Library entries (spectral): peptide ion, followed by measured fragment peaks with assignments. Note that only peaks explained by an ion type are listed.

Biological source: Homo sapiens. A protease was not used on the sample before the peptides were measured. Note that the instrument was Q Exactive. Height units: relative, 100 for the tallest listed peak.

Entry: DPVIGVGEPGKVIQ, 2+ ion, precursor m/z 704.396
130.049	5	y1-NH3
147.076	17	y1
169.134	8	int(PV-CO)
185.092	11	a2
197.129	9	int(PV)
213.087	22	b2
213.159	6	int(VI)
260.159	5	y2
283.178	27	int(PGK)
284.157	6	a3
312.155	100	b3
382.243	9	int(PGKV)
397.242	9	a4
425.239	18	b4
482.258	33	b5
495.328	22	int(PGKVI)
581.330	16	b6
641.398	91	y6
767.392	16	b8
827.461	40	y8
983.549	94	y10
1096.637	43	y11
1148.626	18	b12
1261.719	11	b13
Estimated confidence: 0.99

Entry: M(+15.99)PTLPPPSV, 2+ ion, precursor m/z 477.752
181.097	4	b2-CH4SO
217.100	3	a2
245.095	9	b2
302.170	12	y3
312.192	3	int(PTL)
328.130	3	b3-H2O
379.198	14	int(PPPS)
381.215	7	y4-H2O
395.227	6	b4-CH4SO
399.222	4	y4
441.215	10	b4-H2O
459.227	44	b4
468.748	3	p-H2O++
492.282	4	b5-CH4SO
496.276	4	y5
538.268	4	b5-H2O
556.279	100	b5
589.332	5	b6-CH4SO
653.335	19	b6
819.406	3	b8-H2O
Estimated confidence: 0.98

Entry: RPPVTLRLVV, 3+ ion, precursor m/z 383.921
176.111	13	b3++
217.134	8	b4-NH3++
254.161	72	b2
401.760	6	b7-H2O++
411.261	3	int(PVTL)
422.286	13	a4
450.283	27	b4
458.301	14	b8-H2O++
470.308	52	int(VTLR)
486.340	14	y4
599.424	31	y5
700.473	100	y6
799.544	10	y7
820.517	95	b7
905.602	51	a8
933.598	71	b8
1004.675	55	a9
1032.669	58	b9
Estimated confidence: 0.99